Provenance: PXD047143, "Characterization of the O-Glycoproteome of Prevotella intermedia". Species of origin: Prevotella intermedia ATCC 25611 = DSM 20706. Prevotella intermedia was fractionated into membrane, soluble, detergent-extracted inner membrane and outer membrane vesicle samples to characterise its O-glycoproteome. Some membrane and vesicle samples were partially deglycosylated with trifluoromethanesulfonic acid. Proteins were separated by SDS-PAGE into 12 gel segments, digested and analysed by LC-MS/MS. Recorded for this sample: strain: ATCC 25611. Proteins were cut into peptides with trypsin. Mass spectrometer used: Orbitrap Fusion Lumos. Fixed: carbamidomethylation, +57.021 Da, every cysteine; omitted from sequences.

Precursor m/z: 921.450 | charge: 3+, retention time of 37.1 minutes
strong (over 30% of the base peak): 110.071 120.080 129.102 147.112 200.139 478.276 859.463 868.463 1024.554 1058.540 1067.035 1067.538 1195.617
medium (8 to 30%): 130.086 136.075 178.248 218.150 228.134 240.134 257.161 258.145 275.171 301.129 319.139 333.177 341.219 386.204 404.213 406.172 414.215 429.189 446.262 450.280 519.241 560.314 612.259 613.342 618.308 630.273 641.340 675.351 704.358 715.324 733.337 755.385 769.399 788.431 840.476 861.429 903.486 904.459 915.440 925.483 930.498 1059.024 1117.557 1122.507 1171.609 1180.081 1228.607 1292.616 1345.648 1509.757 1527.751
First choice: NLLHYQVGVFNGQGINM(ox)KDVDEQK (high)
Mods: oxidation on M17
Elemental formula: C120H188N34O39S
Share of listed intensity explained: 62%
Cleavages seen: 17 of 23
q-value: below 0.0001
Observed mass: 2761.328 Da
Residues the ladder does not order: N1-L2, F10-Q13, G14-I15, N16-M17
Explained peaks: 110.071 -> imm. H, 120.080 -> imm. F, 129.102 -> y1-H2O, 130.086 -> y1-NH3, 136.075 -> imm. Y, 147.112 -> y1, 200.139 -> a2, 228.134 -> b2, 257.161 -> y2-H2O, 258.145 -> y2-NH3, 275.171 -> y2, 301.129 -> internal-HY, 319.139 -> internal-FNG, 341.219 -> b3, 386.204 -> y3-H2O, 404.213 -> y3, 414.215 -> internal-LHY, 429.189 -> internal-HYQ, 450.280 -> a4, 478.276 -> b4, 519.241 -> y4, 613.342 -> a5, 618.308 -> y5, 641.340 -> b5, 715.324 -> y6-H2O, 733.337 -> y6, 755.385 -> b14-H2O²⁺, 769.399 -> b6, 840.476 -> a7, 861.429 -> y7, 868.463 -> b7, 925.483 -> b8, 1024.554 -> b9, 1122.507 -> y9, 1180.081 -> b21²⁺, 1228.607 -> y11-CH4SO, 1292.616 -> y11, 1509.757 -> b14-H2O